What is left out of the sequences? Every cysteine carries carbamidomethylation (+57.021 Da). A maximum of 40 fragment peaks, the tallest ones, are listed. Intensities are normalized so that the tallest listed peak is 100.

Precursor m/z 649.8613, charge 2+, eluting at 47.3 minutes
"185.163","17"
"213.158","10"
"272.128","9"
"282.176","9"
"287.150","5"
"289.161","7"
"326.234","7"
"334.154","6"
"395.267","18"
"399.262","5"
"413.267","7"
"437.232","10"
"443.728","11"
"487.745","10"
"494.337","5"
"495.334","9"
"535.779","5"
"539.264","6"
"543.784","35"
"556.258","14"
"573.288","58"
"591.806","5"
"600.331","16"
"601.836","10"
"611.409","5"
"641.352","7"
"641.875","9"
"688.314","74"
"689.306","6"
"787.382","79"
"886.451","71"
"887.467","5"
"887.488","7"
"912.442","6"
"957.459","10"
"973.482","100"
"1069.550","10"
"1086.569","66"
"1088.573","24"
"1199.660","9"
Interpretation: VLLSVVDHFNR (0.99)
Modified residues: none
Calculated mass: 1297.7143 Da
Mass error: -4.8 ppm
Intensity explained: 79%
Bond coverage: 8 of 10
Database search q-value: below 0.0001
Cleavage: one end was not made by the enzyme
Identified fragments:
a2 185.163
b2 213.158
y2 289.161
b4-H2O 395.267
internal-LSVV 399.262
y7++ 443.728
b5-H2O 494.337
y9++ 543.784
y4-NH3 556.258
y4 573.288
y10++ 600.331
b6 611.409
precursor-NH3++ 641.352
y5 688.314
y6 787.382
y7 886.451
y8 973.482
y9-NH3 1069.550
y9 1086.569
y10 1199.660

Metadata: Sample: Homo sapiens. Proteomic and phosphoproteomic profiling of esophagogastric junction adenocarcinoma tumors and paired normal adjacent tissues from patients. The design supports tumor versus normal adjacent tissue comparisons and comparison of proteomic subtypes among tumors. Sample details: material: esophagogastric junction tissue. enzyme=trypsin. The mass spectrometer was autoflex.